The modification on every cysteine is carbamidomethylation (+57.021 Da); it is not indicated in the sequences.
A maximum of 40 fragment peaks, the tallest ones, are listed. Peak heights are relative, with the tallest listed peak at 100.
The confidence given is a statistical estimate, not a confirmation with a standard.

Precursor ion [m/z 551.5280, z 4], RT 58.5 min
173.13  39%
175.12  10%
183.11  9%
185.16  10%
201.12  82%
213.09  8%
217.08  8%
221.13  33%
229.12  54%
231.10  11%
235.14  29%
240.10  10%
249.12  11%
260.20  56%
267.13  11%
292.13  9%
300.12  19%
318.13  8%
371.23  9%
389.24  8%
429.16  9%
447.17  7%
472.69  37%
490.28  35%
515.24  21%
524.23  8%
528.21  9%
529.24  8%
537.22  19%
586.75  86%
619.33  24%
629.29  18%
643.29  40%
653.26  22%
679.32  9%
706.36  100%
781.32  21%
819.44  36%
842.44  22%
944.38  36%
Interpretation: VEYQEDRHDLVISETELK
Confidence in the match: 0.99
Other possibilities: none in contention
Elemental formula: C95H151N25O35
Monoisotopic mass: 2202.0804 Da
Intensity explained: 63%
Bonds covered: 11 of 17
Organism: Felis catus
Measured neutral mass: 2202.083 Da
Order not shown by the fragments: V1-E2, Y3-Q4, E5-H8, L17-K18
Annotation: y6 = 706.36, b9++ = 586.75, a2 = 201.12, y2 = 260.20, b2 = 229.12, b10++ = 643.29, y7 = 819.44, y4 = 490.28, y5 = 619.33, y14++ = 842.44, SET-H2O internal = 300.12, ET internal = 231.10, YQ internal = 292.13, y3-H2O = 371.23, SE internal = 217.08, b8++ = 529.24, y3 = 389.24, ET-H2O internal = 213.09, SET internal = 318.13, SETE internal = 447.17

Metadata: This one is from Felis catus. Tissue homogenized in 8 M urea, reduced (TCEP), alkylated (iodoacetamide), trypsin digested, C18 cleaned; nanoLC DDA on Q Exactive HF, mostly 4 h gradients, three replicate runs per tissue. The sample: material: brain tissue; health: healthy. Proteolytic enzyme: trypsin. Fragmentation was carried out by HCD, with Q Exactive HF as the instrument.